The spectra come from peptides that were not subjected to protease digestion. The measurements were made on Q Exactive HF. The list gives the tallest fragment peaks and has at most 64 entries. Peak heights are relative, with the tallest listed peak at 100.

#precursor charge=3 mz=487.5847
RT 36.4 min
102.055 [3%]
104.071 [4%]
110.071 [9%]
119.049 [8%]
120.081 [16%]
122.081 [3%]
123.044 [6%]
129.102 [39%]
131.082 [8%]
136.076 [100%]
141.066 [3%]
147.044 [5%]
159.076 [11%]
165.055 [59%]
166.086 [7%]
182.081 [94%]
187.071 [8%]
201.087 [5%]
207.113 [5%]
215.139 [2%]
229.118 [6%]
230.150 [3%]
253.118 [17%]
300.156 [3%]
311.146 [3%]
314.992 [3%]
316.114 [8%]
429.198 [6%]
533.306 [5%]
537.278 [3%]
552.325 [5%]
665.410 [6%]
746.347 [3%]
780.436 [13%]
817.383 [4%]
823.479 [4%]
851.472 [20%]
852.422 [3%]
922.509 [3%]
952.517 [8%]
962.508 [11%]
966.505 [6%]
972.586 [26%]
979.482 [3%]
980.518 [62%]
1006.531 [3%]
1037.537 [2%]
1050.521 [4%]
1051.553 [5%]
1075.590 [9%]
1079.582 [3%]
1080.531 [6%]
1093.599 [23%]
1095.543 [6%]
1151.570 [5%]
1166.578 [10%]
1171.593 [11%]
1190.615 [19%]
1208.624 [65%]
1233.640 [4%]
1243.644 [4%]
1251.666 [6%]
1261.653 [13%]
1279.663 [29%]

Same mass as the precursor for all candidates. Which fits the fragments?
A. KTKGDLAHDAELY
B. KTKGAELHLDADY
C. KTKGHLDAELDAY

Answer: C

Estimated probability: 99%
Interpreted peaks:
136.076 imm. Y
182.081 y1+
1208.624 b11+
980.518 b9+
1279.663 b12+
1093.599 b10+
851.472 b8+
1190.615 b11-H2O+
253.118 y2+
1261.653 b12-H2O+
780.436 b7+
962.508 b9-H2O+
159.076 int. DA-CO
1075.590 b10-H2O+
110.071 imm. H
316.114 int. DAE
187.071 int. DA
952.517 a9+
429.198 int. LDAE
1251.666 a12+
229.118 int. LD
665.410 b6+
201.087 int. AE
552.325 b5+
823.479 a8+
102.055 imm. E
300.156 int. LDA
230.150 b2+